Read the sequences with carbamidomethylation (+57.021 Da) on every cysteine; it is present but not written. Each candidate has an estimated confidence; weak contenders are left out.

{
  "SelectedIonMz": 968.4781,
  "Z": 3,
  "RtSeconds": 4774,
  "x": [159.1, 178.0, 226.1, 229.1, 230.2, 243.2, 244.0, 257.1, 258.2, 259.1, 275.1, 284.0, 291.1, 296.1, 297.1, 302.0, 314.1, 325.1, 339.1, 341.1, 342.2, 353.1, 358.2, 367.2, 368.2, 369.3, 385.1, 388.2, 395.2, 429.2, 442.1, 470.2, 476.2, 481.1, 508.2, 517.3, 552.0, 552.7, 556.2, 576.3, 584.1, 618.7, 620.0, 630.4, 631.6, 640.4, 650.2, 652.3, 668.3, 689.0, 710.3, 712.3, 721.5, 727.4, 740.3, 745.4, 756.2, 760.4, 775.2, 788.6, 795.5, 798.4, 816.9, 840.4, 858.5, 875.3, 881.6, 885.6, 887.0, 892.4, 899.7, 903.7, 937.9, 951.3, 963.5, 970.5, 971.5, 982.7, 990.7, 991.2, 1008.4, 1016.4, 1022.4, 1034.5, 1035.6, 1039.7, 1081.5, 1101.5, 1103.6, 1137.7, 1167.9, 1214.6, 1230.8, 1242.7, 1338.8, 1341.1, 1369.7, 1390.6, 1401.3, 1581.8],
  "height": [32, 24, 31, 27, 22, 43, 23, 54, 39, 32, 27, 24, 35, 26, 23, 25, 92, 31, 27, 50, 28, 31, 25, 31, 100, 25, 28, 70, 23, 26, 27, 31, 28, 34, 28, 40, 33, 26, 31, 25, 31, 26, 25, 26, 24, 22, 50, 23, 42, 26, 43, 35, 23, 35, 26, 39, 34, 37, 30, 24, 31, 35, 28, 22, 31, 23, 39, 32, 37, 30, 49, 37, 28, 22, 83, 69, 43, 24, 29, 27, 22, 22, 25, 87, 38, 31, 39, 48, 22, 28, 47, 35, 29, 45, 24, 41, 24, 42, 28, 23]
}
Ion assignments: 275.1 [y2] | 388.2 [y3] | 517.3 [y4] | 630.4 [y5] | 745.4 [y6] | 892.4 [y7] | 963.5 [y8] | 1034.5 [y9] | 631.6 [y11++] | 1390.6 [y12] | 816.9 [y14++] | 257.1 [b3] | 314.1 [b4] | 885.6 [b9] | 1137.7 [b21++] | 296.1 [b4-H2O] | 395.2 [b5-H2O] | 229.1 [a3] | 1035.6 [y9 isotope]
Best hit: AGQGVLTEEEEKELENLAAM(+15.99)DLELQK (99%)
Mods: oxidation on M20; Error: +0.2 ppm; Bonds covered: 14 of 25; Neutral mass: 2902.412 Da; Residues the ladder does not order: A1-Q3, V5-E9, E10-K12, E13-L14, N16-L17, Q25-K26

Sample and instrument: Digested with trypsin. MS/MS fragmentation: HCD. Fragment m/z values are accurate only to about 0.5.